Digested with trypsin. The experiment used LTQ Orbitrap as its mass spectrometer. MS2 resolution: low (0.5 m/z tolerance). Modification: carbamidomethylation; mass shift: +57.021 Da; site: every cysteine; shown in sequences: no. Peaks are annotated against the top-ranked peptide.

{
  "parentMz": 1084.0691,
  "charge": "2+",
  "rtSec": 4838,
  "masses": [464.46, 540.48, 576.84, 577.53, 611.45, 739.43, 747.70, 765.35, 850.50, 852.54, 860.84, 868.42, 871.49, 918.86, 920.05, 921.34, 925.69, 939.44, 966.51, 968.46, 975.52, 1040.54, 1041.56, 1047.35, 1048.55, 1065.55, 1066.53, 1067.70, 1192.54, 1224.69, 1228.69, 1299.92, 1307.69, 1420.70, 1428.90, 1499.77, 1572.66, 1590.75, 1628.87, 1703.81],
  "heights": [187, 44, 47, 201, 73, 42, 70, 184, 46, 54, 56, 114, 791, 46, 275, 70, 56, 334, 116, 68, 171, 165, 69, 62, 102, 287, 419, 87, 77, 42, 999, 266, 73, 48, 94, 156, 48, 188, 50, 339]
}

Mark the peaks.
y12 at 1228.69; y17++ at 871.49; b17 at 1703.81; b9 at 939.44; a11 at 1065.55; y18++ at 920.05; y13 at 1299.92; y5 at 577.53; b16 at 1590.75; y4 at 464.46; y9 at 975.52; y15 at 1499.77; b8 at 868.42; y14 at 1428.90; b12 at 1192.54; b13 at 1307.69; b9-H2O at 921.34; y16 at 1628.87; b14 at 1420.70; b16-H2O at 1572.66; b8-H2O at 850.50; b7 at 739.43

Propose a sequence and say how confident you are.
EAQPLEAEAPGVDLGILPEGR[Label:13C(6)]
How sure: 0.99

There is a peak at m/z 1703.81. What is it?
Assignment for m/z 1703.81: b17, i.e. the first 17 residues (EAQPLEAEAPGVDLGIL), charge 1+.

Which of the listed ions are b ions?
b7, b8, b9, b12, b13, b14, b16 and b17.